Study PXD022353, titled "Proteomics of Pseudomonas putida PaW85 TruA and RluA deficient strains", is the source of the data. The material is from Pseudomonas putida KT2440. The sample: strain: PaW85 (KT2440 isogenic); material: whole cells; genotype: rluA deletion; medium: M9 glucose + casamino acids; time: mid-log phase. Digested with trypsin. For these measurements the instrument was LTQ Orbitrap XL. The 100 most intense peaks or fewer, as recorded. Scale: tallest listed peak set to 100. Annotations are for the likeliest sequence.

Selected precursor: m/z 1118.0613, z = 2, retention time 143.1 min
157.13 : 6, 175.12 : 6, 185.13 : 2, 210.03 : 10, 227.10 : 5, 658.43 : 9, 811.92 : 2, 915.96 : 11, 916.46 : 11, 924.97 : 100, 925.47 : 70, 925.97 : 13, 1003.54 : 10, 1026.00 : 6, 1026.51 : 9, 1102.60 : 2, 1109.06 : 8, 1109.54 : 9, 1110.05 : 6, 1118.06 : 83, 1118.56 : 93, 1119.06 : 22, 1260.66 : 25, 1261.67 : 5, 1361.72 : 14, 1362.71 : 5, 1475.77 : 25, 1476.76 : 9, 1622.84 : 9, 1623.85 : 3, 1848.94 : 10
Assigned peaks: 175.12 (y1 +R), 658.43 (y5), 1003.54 (y8 +ETD), 1102.60 (y9 +V), 1260.66 (y11 +GT), 1361.72 (y12 +T), 1475.77 (y13 +N), 1622.84 (y14 +F), 811.92 (y14^2), 1848.94 (y16 +PE), 924.97 (y16^2), 1026.00 (y18^2 +SD), 185.13 (b2 +AI), 915.96 (y16-H2O^2), 157.13 (a2), 1109.06 (precursor-H2O^2), 1109.54 (precursor-NH3^2), 1118.06 (precursor^2), 227.10 (internal PE), 916.46 (y16-H2O^2 iso1), 925.47 (y16^2 iso1), 925.97 (y16^2 iso2), 1110.05 (precursor-NH3^2 iso1), 1118.56 (precursor^2 iso1), 1119.06 (precursor^2 iso2), 1261.67 (y11 iso1), 1362.71 (y12 iso1), 1623.85 (y14 iso1)
Sequences that fit:
  AISDPEFNTGTVETDKELLR	firm
Modified residues: none
Formula: C96H155N25O36
Monoisotopic mass: 2234.1067 Da
Matched intensity: 95%
Backbone bonds with an ion: 10 of 19
Order taken from the database: A1-I2, S3-D4, P5-E6, G10-T11, E13-D15, K16-L19